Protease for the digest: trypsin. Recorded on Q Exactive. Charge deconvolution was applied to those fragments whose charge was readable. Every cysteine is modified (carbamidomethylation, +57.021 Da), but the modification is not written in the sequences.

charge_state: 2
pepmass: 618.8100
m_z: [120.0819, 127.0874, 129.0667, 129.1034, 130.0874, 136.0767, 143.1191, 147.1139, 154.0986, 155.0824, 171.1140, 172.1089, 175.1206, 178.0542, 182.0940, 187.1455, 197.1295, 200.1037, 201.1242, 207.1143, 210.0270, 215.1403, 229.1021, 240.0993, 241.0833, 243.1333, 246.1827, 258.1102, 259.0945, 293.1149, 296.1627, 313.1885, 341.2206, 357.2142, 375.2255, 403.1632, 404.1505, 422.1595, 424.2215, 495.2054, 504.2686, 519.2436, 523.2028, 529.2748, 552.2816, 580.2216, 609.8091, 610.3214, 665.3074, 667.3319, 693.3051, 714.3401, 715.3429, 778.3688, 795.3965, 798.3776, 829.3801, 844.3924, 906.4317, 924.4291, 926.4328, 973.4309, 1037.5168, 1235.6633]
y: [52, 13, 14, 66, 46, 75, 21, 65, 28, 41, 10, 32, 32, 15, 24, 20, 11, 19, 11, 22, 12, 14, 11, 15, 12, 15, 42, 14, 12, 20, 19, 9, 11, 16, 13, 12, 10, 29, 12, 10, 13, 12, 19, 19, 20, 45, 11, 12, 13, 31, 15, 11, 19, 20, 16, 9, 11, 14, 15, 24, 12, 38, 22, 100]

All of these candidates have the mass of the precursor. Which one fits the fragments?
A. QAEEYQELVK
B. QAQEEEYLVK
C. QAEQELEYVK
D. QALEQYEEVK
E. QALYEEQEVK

Option D: QALEQYEEVK.

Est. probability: 99%
Fragment matches:
129.1034  y1-H2O
130.0874  y1-NH3
136.0767  Y immonium
147.1139  y1
172.1089  a2
182.0940  b2-H2O
200.1037  b2
215.1403  int(LE-CO)
240.0993  int(EQ-H2O)
241.0833  int(EE-H2O)
243.1333  int(LE)
246.1827  y2
258.1102  int(EQ)
259.0945  int(EE)
293.1149  int(YE)
296.1627  b3-NH3
313.1885  b3
357.2142  y3-H2O
375.2255  y3
422.1595  int(YEE)
424.2215  b4-H2O
504.2686  y4
552.2816  b5-H2O
609.8091  p-H2O²⁺
667.3319  y5
715.3429  b6-H2O
778.3688  y6-NH3
795.3965  y6
844.3924  b7-H2O
906.4317  y7-H2O
924.4291  y7
973.4309  b8-H2O
1037.5168  y8